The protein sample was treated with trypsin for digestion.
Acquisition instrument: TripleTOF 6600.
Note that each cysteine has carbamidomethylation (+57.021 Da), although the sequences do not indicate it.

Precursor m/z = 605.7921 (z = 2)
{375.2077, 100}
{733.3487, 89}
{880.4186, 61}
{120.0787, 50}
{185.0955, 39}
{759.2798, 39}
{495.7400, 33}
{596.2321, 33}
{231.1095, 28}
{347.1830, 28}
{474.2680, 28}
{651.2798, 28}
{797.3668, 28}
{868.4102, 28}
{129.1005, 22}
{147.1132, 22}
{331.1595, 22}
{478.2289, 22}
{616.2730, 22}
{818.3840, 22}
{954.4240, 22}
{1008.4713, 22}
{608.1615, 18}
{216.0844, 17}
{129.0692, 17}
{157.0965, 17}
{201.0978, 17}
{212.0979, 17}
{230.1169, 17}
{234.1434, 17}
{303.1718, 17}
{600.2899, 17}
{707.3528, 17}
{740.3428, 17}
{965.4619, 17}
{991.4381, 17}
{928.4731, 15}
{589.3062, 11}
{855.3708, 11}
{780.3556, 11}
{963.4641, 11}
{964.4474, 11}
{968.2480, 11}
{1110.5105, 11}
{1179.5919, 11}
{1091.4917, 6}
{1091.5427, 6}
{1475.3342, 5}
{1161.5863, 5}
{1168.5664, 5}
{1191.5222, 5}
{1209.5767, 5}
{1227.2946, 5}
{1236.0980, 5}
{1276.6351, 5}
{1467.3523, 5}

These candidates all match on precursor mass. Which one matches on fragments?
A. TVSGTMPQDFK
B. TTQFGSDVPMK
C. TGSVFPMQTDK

Choose B, TTQFGSDVPMK. For the b and y ions, the match counts are 1 for A, 9 for B and 3 for C.

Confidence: 99%
Fragment annotation:
147.1132 → y(1)
375.2077 → y(3)
474.2680 → y(4)
589.3062 → y(5)
733.3487 → y(7)
880.4186 → y(8)
1008.4713 → y(9)
331.1595 → b(3)
478.2289 → b(4)
129.1005 → y(1)-H2O
991.4381 → y(9)-NH3
495.7400 → y(9)-H2O(2+)
1091.4917 → y(10)-H2O
185.0955 → b(2)-H2O
818.3840 → b(8)-H2O
303.1718 → a(3)
120.0787 → imm(F)